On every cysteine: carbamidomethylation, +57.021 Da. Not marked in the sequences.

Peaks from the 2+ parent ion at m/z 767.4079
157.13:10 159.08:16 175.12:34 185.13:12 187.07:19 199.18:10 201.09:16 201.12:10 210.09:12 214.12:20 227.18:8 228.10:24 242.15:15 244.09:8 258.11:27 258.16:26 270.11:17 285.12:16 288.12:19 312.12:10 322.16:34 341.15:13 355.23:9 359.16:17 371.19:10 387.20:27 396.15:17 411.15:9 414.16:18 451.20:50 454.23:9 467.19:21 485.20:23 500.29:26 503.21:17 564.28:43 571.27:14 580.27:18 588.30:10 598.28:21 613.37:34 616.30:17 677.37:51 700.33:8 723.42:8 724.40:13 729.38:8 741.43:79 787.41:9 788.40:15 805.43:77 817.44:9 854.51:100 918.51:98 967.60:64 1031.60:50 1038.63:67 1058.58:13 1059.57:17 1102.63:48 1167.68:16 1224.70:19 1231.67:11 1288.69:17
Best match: GSTGEALLQLLEM(ox)R
Assignment confidence: very strong, 99%
Also possible: none found
Calculated mass: 1532.7868 Da | Mass error: +9.4 ppm | Share of listed intensity explained: 84% | Backbone bonds with an ion: 11 of 13 | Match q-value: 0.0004 | Precursor neutral mass: 1532.801 Da
Fragment annotation: 157.13: int. AL-CO; 159.08: int. TG; 175.12: y1; 185.13: int. AL; 187.07: int. GE; 199.18: int. LL-CO; 201.09: int. EA; 227.18: int. LL; 228.10: b3-H2O; 242.15: int. LQ; 258.11: int. GEA; 258.16: y2-CH4SO; 270.11: int. TGE-H2O; 285.12: b4-H2O; 288.12: int. TGE; 322.16: y2; 355.23: int. LLQ; 359.16: int. TGEA; 371.19: int. GEAL; 387.20: y3-CH4SO; 414.16: b5-H2O; 451.20: y3; 485.20: b6-H2O; 503.21: b6; 564.28: y4; 588.30: a7; 598.28: b7-H2O; 613.37: y5-CH4SO; 616.30: b7; 677.37: y5; 729.38: b8; 741.43: y6-CH4SO; 787.41: y6-H2O; 788.40: y6-NH3; 805.43: y6; 854.51: y7-CH4SO; 918.51: y7; 967.60: y8-CH4SO; 1031.60: y8; 1038.63: y9-CH4SO; 1102.63: y9; 1167.68: y10-CH4SO; 1224.70: y11-CH4SO; 1231.67: y10; 1288.69: y11

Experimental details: The peptides come from proteins digested with trypsin. MS/MS acquired on Q Exactive.